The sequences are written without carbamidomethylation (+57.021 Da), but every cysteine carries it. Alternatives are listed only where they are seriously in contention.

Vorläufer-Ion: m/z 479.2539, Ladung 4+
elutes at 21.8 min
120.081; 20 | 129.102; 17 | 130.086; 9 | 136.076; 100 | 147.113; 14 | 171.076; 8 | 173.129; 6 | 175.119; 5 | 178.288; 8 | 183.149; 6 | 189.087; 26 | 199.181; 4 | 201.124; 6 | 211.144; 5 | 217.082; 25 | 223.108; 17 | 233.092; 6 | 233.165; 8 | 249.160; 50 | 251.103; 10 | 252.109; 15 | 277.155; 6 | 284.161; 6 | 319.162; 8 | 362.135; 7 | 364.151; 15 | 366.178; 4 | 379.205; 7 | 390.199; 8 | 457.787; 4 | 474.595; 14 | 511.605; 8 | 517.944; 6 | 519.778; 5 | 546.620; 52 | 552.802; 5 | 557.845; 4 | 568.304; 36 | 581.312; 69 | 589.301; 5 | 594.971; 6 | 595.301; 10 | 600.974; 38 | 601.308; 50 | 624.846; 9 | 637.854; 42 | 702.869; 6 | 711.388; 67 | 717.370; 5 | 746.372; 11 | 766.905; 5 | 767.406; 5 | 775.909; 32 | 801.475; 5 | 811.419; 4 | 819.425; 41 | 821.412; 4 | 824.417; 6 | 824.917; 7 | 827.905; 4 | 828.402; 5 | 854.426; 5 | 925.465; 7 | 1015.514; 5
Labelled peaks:
y1 +K: 147.113
y3 +GD: 319.162
y4 +A: 390.199
y9++: 552.802
y10++ +G: 581.312
y11++ +L: 637.854
y12++ +F: 711.388
y12+++: 474.595
y13++ +E: 775.909
y14++ +S: 819.425
y14+++: 546.620
y15+++ +Y: 600.974
b2 +LY: 277.155
y1-H2O: 129.102
y1-NH3: 130.086
y12-NH3++: 702.869
y13-H2O++: 766.905
a2: 249.160
internal SE-CO: 189.087
internal SE: 217.082
internal YS-CO: 223.108
internal YS-H2O: 233.092
internal YS: 251.103
internal SEF: 364.151
Imm-F: 120.081
Imm-Y: 136.076
y15+++ isotope: 601.308
y13-H2O++ isotope: 767.406
Peptide call: LYSEFLGKRPWFAGDK - 99%
Theoretical neutral mass: 1912.9836 Da; Mass error: +1.5 ppm; Matched intensity: 75%; Bond coverage: 10 of 15; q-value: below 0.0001; Stretches of unproven order: K8-F12, G14-D15

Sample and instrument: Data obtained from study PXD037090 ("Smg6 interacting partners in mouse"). The sample originates from Mus musculus. Adult mouse testis lysate in nondenaturing buffer; IP with anti-SMG6, anti-SMG7 or rabbit IgG on Dynabeads Protein G; washed; nanoLC (C18, 30 min gradient) Orbitrap MS with HCD data-dependent acquisition. The sample: material: chromatoid body from testis; genotype: Smg6 germ-cell conditional knockout (Ngn3-Cre); extract: DDX4 immunoprecipitation (chromatoid body isolation). For digestion, trypsin was used. Fragmentation was carried out by HCD, with LTQ Orbitrap Elite as the instrument.